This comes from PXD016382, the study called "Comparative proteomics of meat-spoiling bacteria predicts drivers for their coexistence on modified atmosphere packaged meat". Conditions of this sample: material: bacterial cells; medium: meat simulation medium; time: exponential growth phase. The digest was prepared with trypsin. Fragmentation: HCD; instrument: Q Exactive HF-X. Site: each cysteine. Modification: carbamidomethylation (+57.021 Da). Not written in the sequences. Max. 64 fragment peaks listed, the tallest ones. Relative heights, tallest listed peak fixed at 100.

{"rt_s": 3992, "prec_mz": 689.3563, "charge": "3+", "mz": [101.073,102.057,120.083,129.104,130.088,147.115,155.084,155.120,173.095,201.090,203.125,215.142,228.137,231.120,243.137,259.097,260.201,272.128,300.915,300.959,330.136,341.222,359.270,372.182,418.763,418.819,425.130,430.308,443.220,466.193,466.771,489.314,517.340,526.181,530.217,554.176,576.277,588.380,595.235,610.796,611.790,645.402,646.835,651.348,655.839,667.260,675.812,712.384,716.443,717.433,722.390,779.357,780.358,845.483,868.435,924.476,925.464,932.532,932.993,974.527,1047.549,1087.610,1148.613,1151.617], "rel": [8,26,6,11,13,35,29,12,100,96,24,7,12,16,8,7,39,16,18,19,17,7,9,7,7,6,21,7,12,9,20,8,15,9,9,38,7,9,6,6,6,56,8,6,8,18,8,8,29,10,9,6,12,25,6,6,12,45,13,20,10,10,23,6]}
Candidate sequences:
1. AEAEEILAQLEEAGASAVIK with an aluminium ion in place of three protons (+23.958 Da) (unlocalised): 90%
Protein: Large ribosomal subunit protein bL12 (rplL, A0A1D2L462); Residues: 101-120; Observed mass: 2065.047 Da
Labelled peaks: y1 at 147.12, y2 at 260.20, y3 at 359.27, y4 at 430.31, y5 at 517.34, y6 at 588.38, y7 at 645.40, y8 at 716.44, y9 at 845.48, y10 at 974.53, y11 at 1087.61, b2 at 201.09, b3 at 272.13, b5 at 554.18, b6 at 667.26, y1-H2O at 129.10, y1-NH3 at 130.09, y18-H2O++ at 924.48, a2 at 173.10, a5 at 526.18, int(LE-CO) at 215.14, int(LE) at 243.14, int(EE) at 259.10, int(EAE) at 330.14, int(LEE) at 372.18, int(LEEA) at 443.22, Imm-Q at 101.07, Imm-E at 102.06